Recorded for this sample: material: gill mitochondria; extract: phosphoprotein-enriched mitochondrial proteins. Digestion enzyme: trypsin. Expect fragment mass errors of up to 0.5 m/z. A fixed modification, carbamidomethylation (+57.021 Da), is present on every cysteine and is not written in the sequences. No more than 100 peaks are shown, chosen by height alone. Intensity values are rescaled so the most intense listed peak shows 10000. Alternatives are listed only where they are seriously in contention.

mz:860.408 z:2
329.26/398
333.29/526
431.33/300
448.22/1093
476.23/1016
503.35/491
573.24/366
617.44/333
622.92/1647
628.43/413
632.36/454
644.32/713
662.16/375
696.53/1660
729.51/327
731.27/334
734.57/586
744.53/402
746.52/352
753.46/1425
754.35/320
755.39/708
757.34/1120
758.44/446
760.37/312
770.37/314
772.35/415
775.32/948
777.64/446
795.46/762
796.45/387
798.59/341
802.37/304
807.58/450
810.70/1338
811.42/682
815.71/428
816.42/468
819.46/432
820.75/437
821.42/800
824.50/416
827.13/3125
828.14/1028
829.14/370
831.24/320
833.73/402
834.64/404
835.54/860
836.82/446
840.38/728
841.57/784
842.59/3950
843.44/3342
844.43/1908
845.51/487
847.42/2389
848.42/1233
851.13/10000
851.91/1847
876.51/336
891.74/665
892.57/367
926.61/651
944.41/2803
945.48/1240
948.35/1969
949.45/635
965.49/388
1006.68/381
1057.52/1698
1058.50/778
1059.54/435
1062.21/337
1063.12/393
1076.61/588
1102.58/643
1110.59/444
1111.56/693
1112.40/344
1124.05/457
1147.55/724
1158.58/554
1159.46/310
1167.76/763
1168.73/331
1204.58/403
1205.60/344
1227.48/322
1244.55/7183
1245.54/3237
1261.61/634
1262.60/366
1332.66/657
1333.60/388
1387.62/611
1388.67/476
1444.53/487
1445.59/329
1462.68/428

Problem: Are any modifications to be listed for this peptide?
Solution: Nope.

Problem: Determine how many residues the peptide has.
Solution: 16 amino acid residues.

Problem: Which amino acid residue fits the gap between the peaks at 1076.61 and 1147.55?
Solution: Measured gap 70.94 versus residue mass 71.04: a match to alanine (A).

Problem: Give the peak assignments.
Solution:
- y3 +GEK, 333.29
- y5 +GI, 503.35
- y6 +E, 632.36
- y7 +Q, 760.37
- y8 +S, 847.42
- y9 +T, 948.35
- y10 +Q, 1076.61
- y11 +A, 1147.55
- y12 +P, 1244.55
- y12(2+), 622.92
- y13(2+) +F, 696.53
- y14(2+) +N, 753.46
- y15(2+) +D, 810.70
- b3 +VDN, 329.26
- b4 +F, 476.23
- b5 +P, 573.24
- b6 +A, 644.32
- b7 +Q, 772.35
- b13, 1387.62
- b14 +G, 1444.53
- b7-17, 755.39
- a4, 448.22
- p-18(2+), 851.13
- y8 isotope, 848.42
- y9 isotope, 949.45
- y12 isotope, 1245.54
- b13 isotope, 1388.67
- b14 isotope, 1445.59

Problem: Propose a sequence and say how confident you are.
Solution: VDNFPAQTSQEGIGEK
Confidence: probable

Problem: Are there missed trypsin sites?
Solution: Zero.

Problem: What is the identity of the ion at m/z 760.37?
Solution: At m/z 760.37 the ion is y7, which denotes the last 7 residues (QEGIGEK), charge 1+.